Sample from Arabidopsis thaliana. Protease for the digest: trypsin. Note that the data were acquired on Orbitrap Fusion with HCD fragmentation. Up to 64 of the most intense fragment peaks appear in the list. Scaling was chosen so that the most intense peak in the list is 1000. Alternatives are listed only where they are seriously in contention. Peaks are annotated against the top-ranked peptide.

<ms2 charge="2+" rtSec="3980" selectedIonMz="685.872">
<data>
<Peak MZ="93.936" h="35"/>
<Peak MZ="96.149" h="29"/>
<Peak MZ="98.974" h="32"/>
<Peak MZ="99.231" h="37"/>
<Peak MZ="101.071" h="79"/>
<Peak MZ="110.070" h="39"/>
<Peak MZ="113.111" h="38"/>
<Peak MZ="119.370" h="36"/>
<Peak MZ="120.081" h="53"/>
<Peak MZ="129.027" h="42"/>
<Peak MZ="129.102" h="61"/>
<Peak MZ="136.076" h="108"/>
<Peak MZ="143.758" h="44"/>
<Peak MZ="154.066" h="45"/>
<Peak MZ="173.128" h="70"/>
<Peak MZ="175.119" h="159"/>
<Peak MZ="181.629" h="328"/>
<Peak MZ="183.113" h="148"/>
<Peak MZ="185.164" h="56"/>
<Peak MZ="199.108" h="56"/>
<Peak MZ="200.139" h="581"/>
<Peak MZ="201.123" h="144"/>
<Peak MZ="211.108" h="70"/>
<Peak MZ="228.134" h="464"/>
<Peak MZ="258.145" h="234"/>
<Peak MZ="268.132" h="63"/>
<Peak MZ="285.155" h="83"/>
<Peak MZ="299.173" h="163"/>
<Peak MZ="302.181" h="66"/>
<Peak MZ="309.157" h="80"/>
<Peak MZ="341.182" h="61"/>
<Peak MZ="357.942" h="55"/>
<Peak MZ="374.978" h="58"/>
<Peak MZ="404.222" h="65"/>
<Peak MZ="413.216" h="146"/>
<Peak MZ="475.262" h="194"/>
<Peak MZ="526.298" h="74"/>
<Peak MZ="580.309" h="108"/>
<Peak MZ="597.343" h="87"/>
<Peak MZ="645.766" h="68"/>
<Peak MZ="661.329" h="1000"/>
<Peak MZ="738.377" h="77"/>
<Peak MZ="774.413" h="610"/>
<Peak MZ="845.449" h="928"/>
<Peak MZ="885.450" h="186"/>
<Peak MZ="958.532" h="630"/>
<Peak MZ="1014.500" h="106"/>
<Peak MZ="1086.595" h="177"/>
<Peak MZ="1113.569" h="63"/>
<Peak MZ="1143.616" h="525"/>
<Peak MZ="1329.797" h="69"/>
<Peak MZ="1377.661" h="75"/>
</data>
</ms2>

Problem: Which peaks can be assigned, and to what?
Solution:
  101.07 Imm-Q
  175.12 y1
  200.14 a2
  211.11 b2-NH3
  228.13 b2
  268.13 b3-NH3
  285.16 b3
  299.17 internal LGQ
  404.22 y4
  413.22 b4
  475.26 y5
  526.30 b5
  580.31 b6-NH3
  597.34 b6
  661.33 y7
  774.41 y8
  845.45 y9
  958.53 y10
  1086.60 y11
  1143.62 y12

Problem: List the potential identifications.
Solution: {"NLGQLAIGEASAAR": "99%"}

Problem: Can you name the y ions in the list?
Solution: y1, y4, y5, y7, y8, y9, y10, y11 and y12.

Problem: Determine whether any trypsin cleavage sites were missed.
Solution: No missed sites.